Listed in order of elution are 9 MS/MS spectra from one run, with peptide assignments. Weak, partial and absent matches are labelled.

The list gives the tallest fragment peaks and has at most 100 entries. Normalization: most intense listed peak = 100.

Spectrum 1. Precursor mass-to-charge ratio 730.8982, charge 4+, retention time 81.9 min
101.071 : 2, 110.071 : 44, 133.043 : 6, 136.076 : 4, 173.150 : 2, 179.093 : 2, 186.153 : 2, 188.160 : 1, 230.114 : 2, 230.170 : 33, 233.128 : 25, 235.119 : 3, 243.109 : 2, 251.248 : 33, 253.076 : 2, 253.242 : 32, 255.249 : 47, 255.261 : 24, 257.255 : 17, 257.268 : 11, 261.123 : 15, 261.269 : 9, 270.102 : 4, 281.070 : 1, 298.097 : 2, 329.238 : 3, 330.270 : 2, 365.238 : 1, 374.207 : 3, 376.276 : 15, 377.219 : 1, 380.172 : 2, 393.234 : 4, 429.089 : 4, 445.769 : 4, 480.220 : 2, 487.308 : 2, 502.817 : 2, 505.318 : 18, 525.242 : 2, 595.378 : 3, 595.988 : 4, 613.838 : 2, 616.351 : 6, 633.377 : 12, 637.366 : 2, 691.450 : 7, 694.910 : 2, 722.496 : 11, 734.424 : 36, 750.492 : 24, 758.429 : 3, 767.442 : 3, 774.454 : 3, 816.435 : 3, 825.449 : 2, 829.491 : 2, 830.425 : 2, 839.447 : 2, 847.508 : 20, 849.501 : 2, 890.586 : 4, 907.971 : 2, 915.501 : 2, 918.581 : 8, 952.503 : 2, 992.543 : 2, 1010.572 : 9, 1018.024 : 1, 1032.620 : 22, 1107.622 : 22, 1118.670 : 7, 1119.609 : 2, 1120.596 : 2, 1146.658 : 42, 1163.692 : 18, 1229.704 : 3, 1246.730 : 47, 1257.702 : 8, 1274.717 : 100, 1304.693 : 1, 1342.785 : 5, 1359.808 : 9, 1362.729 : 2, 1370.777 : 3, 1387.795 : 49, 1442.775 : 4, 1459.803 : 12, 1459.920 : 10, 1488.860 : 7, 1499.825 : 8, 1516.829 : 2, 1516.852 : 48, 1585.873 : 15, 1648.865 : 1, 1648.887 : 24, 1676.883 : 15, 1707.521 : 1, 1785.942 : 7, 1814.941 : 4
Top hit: (tmt)-YK(tmt)PANNQIEC(cam)HPYLTQEK(tmt), probability 99%
Error: +3.9 ppm
Intensity explained: 63%
Bond coverage: 15 of 17
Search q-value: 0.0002
From protein: aldose reductase (A0A3Q2FHM3)
Residues: 178-195
Taxon: Cyprinodon variegatus
Annotation:
101.071 immonium Q
110.071 immonium H
133.043 immonium C(cam)
136.076 immonium Y
230.114 internal TQ
230.170 intact tag
233.128 internal PY-CO
235.119 internal HP
243.109 internal NQ
261.123 internal PY
270.102 internal C(cam)H-CO
298.097 internal C(cam)H
365.238 a1
374.207 internal PYL
376.276 y1
393.234 b1
487.308 y2-H2O
505.318 y2
525.242 internal PANNQ
613.838 y8-H2O²⁺
616.351 y3-NH3
633.377 y3
722.496 a2
734.424 y4
750.492 b2
829.491 y5-H2O
830.425 b10-NH3²⁺
847.508 y5
890.586 a4
918.581 b4
1010.572 y6
1032.620 b5
1107.622 y7
1118.670 a6
1146.658 b6
1246.730 a7
1257.702 b7-NH3
1274.717 b7
1370.777 b8-NH3
1488.860 a9
1499.825 b9-NH3
1516.852 b9
1648.887 a10
1676.883 b10

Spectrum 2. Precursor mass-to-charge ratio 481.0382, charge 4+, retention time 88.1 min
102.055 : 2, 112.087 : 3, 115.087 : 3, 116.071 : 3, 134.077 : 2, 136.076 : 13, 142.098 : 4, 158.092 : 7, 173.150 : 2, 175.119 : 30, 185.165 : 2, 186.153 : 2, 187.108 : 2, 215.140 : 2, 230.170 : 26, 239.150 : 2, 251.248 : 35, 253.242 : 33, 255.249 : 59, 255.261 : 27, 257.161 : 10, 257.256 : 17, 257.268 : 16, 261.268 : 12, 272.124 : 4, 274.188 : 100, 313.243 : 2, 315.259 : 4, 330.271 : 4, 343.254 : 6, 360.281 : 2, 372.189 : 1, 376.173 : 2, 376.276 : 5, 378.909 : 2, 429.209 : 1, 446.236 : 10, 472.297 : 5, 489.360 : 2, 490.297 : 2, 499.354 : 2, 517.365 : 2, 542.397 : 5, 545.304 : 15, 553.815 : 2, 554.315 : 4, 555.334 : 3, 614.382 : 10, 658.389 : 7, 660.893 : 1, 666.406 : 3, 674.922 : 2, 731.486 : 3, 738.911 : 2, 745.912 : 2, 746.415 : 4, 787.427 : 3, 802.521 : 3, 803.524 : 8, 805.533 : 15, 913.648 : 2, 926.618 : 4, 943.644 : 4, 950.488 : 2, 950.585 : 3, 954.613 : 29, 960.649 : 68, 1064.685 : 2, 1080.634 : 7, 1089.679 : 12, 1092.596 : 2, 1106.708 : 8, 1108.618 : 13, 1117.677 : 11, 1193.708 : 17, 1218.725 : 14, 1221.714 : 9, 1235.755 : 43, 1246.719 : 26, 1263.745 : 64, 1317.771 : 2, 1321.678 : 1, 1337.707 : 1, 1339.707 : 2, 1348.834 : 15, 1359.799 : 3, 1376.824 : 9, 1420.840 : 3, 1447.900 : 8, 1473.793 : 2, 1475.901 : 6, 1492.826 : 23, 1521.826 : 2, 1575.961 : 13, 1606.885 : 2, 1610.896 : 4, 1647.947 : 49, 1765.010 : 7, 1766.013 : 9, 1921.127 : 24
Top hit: (tmt)-LRDK(tmt)YEIVGDVR, probability 99%
Error: +2.0 ppm
Intensity explained: 50%
Bond coverage: 10 of 11
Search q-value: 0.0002
Annotation:
102.055 immonium E
112.087 immonium R-NH3
136.076 immonium Y
158.092 y1-NH3
175.119 y1
230.170 intact tag
257.161 y2-NH3
272.124 internal VGD
274.188 y2
315.259 a1
343.254 b1
372.189 y3-NH3
378.909 b5³⁺
429.209 y4-NH3
446.236 y4
499.354 b2
545.304 y5
614.382 b3
658.389 y6
787.427 y7
950.488 y8
954.613 b4-NH3
1117.677 b5-NH3
1235.755 a6
1246.719 b6-NH3
1263.745 b6
1348.834 a7
1359.799 b7-NH3
1376.824 b7
1447.900 a8
1475.901 b8
1647.947 b10
1921.127 p

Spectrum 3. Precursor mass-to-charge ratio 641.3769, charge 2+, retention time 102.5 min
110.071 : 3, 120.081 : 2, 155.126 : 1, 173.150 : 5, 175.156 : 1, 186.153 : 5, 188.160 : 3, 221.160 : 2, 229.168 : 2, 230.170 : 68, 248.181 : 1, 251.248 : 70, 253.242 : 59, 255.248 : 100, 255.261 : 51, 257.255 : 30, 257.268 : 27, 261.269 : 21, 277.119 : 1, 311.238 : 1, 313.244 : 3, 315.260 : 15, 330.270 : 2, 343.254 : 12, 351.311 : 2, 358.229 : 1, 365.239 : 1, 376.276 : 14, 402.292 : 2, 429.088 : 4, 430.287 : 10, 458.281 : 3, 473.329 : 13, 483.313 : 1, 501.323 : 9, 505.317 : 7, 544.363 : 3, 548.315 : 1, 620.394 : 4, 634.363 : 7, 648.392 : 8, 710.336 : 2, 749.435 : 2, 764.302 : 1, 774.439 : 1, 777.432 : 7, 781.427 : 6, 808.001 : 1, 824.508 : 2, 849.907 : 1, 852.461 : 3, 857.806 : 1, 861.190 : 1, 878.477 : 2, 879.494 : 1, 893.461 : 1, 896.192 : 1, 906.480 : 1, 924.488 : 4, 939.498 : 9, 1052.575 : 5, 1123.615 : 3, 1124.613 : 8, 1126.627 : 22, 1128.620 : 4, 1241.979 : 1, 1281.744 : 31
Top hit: (tmt)-LSAFEEK(tmt), probability 60%; alternatively (tmt)-SLAFEEK(tmt), probability 15%; alternatively other, probability 25%
Two adjacent residues could be the other way round.
Annotation for the leading candidate:
120.081 immonium F
230.170 intact tag
315.260 a1
343.254 b1
376.276 y1
402.292 a2
430.287 b2
473.329 a3
483.313 b3-H2O
501.323 b3
505.317 y2
620.394 a4
634.363 y3
648.392 b4
749.435 a5
777.432 b5
781.427 y4
852.461 y5
878.477 a6
906.480 b6
939.498 y6
1281.744 p

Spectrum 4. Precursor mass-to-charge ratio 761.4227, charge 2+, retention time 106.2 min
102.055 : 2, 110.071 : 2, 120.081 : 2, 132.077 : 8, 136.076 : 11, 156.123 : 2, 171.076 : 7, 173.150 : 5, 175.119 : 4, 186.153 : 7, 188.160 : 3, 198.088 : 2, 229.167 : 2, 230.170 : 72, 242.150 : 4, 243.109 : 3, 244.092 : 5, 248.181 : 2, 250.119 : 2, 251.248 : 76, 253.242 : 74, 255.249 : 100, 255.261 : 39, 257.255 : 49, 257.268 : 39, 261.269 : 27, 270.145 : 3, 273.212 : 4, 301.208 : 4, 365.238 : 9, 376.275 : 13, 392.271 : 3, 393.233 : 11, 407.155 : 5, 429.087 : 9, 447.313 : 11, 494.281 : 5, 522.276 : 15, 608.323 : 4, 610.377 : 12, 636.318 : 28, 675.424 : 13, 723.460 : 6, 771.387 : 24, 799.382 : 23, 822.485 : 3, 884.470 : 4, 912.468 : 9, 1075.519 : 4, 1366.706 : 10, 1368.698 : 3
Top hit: (tmt)-YENYIYAK(tmt), probability 99%
Error: +1.8 ppm
Intensity explained: 34%
Bond coverage: 7 of 7
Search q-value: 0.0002
From protein: NADH dehydrogenase [ubiquinone] 1 subunit C2 (A0A3Q2ECA6)
Residues: 68-75
Taxon: Cyprinodon variegatus
Annotation:
102.055 immonium E
136.076 immonium Y
230.170 intact tag
365.238 a1
376.275 y1
393.233 b1
407.155 internal ENY
447.313 y2
494.281 a2
522.276 b2
608.323 a3
610.377 y3
636.318 b3
723.460 y4
771.387 a4
799.382 b4
884.470 a5
912.468 b5
1075.519 b6

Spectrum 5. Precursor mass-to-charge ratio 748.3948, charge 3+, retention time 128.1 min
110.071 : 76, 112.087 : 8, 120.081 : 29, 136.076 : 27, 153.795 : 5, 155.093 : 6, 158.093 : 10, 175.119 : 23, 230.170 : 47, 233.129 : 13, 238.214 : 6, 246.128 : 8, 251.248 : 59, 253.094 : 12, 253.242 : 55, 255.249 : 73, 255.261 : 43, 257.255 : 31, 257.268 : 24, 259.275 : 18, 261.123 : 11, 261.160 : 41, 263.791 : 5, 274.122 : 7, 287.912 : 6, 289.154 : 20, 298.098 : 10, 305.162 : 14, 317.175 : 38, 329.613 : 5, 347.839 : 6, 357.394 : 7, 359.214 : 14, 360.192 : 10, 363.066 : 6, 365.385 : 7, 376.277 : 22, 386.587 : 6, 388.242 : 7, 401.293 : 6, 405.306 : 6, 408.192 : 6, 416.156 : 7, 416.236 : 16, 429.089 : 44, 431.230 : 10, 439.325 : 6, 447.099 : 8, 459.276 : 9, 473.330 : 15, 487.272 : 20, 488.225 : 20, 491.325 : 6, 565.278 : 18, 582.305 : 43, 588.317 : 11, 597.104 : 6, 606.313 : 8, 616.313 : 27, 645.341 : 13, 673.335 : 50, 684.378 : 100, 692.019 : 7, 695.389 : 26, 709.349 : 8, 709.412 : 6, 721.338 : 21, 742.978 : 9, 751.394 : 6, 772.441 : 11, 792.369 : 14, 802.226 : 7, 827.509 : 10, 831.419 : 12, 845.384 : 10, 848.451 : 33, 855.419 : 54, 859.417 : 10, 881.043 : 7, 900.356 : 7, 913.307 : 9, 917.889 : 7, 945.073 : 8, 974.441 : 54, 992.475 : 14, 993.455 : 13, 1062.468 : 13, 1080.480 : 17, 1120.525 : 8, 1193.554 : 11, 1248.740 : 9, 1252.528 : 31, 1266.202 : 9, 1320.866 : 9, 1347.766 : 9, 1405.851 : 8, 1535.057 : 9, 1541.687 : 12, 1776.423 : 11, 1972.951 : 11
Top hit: (tmt)-MSASDANSSIFLTDTPK(tmt), probability 90%
Error: +3.1 ppm
Intensity explained: 12%
Bond coverage: 8 of 16
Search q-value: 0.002
From protein: Tryptophan--tRNA ligase, cytoplasmic (A0A3Q2D3W6)
Residues: 356-372
Taxon: Cyprinodon variegatus
Annotation:
120.081 immonium F
230.170 intact tag
376.277 y1
473.330 y2
606.313 b4
721.338 b5
772.441 y5-H2O
792.369 b6
993.455 b8
1062.468 b9-H2O
1080.480 b9
1193.554 b10

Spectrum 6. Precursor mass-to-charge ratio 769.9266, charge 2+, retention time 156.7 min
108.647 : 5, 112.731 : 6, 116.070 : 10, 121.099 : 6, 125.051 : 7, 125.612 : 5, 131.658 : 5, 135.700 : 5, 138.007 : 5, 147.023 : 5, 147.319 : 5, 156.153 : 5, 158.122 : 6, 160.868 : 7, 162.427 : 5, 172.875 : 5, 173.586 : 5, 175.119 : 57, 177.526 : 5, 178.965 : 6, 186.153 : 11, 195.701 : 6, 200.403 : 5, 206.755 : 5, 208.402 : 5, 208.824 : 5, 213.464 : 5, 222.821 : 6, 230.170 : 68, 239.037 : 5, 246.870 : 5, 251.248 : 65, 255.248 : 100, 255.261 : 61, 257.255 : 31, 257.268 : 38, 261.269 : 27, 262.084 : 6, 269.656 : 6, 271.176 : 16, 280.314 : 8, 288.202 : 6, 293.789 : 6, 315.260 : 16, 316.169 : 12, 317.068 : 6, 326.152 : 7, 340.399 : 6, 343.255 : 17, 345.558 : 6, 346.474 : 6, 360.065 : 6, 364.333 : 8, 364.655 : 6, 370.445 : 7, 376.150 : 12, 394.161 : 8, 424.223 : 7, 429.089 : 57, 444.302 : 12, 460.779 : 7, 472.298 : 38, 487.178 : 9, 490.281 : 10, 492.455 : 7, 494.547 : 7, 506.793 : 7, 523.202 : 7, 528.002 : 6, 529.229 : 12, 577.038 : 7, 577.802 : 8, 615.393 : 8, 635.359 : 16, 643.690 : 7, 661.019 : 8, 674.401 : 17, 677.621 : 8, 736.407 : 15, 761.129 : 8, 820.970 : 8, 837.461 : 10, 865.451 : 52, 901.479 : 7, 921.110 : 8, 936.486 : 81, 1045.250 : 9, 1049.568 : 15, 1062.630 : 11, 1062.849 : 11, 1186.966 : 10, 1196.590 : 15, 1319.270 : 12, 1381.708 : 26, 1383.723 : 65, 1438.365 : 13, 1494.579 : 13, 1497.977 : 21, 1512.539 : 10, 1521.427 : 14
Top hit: (tmt)-LEYTEALAMLR, probability 99%
Error: +0.6 ppm
Intensity explained: 34%
Bond coverage: 9 of 10
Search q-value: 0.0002
From protein: Aspartate--tRNA ligase, cytoplasmic (A0A3Q2CH56)
Residues: 376-386
Taxon: Cyprinodon variegatus
Annotation:
175.119 y1
230.170 intact tag
271.176 y2-NH3
288.202 y2
315.260 a1
316.169 internal LAM
343.255 b1
376.150 internal EYT-H2O
394.161 internal EYT
444.302 a2
472.298 b2
490.281 y4
523.202 internal EYTE
635.359 b3
674.401 y6
736.407 b4
837.461 a5
865.451 b5
936.486 b6
1049.568 b7
1196.590 y10

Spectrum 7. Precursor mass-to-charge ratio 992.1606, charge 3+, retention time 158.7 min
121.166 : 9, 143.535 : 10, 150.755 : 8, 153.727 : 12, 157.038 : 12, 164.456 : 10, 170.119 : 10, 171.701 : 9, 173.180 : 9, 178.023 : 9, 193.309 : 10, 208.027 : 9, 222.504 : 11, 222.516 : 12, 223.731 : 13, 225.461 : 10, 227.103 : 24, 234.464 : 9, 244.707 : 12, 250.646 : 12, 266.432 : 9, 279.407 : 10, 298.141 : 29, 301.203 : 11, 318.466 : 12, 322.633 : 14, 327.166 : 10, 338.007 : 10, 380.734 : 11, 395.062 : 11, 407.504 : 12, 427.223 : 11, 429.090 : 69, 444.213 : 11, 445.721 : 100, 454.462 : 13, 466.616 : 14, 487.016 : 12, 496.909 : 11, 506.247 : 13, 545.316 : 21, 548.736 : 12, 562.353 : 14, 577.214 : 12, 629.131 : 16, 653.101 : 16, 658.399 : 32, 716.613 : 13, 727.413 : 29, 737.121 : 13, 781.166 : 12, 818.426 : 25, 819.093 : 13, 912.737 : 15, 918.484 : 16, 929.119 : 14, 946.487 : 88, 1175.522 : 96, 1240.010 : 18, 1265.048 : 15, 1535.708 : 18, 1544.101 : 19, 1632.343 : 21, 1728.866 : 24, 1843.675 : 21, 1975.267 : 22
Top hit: (tmt)-VDTLC(cam)QPEAISSVAVPAAWC(cam)SVNRD, probability 60%; alternatively other, probability 40%
Annotation:
298.141 internal PEA
545.316 b3
658.399 b4
818.426 b5
946.487 b6
1175.522 y10

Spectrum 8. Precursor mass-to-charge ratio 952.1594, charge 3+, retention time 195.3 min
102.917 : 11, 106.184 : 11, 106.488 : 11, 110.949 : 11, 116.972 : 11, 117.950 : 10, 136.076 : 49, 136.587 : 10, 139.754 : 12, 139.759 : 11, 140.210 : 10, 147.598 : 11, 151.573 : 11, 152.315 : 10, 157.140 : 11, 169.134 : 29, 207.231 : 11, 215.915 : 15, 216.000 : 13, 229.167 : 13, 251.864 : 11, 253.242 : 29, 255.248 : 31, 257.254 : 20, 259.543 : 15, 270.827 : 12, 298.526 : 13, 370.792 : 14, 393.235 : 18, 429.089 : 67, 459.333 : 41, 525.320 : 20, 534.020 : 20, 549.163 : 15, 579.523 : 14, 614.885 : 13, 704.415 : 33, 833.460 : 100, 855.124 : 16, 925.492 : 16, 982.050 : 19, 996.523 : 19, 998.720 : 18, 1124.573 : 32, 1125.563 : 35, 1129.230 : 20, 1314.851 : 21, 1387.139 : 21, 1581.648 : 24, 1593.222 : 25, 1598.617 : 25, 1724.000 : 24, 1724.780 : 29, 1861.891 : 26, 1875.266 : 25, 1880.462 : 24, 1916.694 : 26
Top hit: (tmt)-YPITEYQPVYFVAESFEDAK(tmt), probability 90%
Error: +1.6 ppm
Intensity explained: 25%
Bond coverage: 7 of 19
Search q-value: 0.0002
From protein: Phenylalanine-4-hydroxylase (A0A3Q2D4E9)
Residues: 402-421
Taxon: Cyprinodon variegatus
Annotation:
136.076 immonium Y
393.235 b1
704.415 b4
833.460 b5
925.492 y6
996.523 b6
1124.573 b7
1125.563 y8

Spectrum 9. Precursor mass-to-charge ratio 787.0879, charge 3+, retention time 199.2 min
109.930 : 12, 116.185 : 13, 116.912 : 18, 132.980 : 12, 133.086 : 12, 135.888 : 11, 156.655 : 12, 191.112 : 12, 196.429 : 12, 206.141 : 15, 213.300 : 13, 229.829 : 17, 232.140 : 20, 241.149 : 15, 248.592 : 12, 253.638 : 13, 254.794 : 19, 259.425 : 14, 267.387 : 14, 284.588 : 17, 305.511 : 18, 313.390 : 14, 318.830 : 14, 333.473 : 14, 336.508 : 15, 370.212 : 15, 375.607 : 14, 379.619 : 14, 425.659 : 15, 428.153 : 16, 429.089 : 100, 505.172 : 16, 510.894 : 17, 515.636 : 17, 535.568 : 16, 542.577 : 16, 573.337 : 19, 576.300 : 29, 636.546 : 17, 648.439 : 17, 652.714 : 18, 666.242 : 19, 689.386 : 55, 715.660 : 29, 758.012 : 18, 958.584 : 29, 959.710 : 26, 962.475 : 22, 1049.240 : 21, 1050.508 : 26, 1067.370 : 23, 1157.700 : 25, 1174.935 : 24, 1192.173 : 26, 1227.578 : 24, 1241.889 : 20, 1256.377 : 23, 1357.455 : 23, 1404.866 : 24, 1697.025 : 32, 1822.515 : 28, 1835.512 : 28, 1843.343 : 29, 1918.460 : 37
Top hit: (tmt)-VC(cam)SLIQSGVDEGAQLLLDGR, probability 60%; alternatively other, probability 40%
Annotation:
232.140 y2
573.337 y5
576.300 b3
689.386 b4

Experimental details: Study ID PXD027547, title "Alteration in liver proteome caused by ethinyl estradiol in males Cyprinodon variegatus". Sample species: Cyprinodon variegatus. Experimental condition: run type: fraction series; material: liver; sex: male; TMT mix: 5 ethinyl estradiol 100 ng/L pools and 5 solvent control (DMSO) pools; time: 7 days exposure. Enzyme used for proteolysis: trypsin. Which instrument? LTQ Orbitrap Elite.